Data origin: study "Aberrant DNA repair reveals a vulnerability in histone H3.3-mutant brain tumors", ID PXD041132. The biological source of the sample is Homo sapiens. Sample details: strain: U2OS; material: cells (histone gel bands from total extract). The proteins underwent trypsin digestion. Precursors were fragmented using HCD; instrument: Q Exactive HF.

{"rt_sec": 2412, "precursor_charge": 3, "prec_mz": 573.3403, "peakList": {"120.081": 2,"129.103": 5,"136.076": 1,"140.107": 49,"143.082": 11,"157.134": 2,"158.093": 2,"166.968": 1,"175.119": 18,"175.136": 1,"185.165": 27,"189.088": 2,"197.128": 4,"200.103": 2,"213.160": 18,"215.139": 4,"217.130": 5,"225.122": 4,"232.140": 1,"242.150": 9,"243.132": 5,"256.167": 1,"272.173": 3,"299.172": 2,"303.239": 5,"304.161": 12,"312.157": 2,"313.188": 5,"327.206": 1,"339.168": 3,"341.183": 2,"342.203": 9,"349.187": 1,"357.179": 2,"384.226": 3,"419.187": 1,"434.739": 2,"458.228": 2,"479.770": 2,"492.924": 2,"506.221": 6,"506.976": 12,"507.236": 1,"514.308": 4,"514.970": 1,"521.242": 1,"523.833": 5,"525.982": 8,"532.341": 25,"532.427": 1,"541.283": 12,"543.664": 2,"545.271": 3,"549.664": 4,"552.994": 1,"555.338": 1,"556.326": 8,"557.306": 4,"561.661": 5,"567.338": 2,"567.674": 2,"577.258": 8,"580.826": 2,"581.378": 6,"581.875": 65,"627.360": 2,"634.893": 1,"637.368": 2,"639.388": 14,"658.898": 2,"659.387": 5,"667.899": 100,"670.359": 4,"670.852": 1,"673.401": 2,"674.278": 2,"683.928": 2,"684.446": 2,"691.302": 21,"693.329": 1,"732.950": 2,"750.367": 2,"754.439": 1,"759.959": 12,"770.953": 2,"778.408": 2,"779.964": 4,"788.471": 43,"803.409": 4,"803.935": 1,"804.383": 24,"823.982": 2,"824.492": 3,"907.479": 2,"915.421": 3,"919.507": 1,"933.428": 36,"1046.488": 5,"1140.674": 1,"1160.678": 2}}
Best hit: AAGK(prop)GDVPTKRPPVLR
Confidence in the match: probable
Alternatives: none found
Modified residues: propionylation on K4; Precursor error: -0.5 ppm; Bond coverage: 9 of 15; Species: Homo sapiens; Order not shown by the fragments: P8-R11, P12-L15
Labelled peaks: 143.08 is b2, 158.09 is y1-NH3, 175.12 is y1, 185.17 is int. VL-CO, 197.13 is int. VP, 200.10 is b3, 213.16 is int. VL, 242.15 is int. GK(prop), 299.17 is int. GK(prop)G, 312.16 is int. DVP, 313.19 is int. AGK(prop), 357.18 is int. K(prop)GD, 384.23 is b4, 506.98 is y13³⁺, 525.98 is y14³⁺, 532.34 is y9²⁺, 549.66 is y15³⁺, 567.34 is p-H2O³⁺, 567.67 is p-H2O³⁺ M+1, 581.38 is y5, 581.88 is y10²⁺, 639.39 is y11²⁺, 658.90 is y12-H2O²⁺, 659.39 is y12-NH3²⁺, 667.90 is y12²⁺, 759.96 is y13²⁺, 779.96 is y14-NH3²⁺, 788.47 is y14²⁺, 823.98 is y15²⁺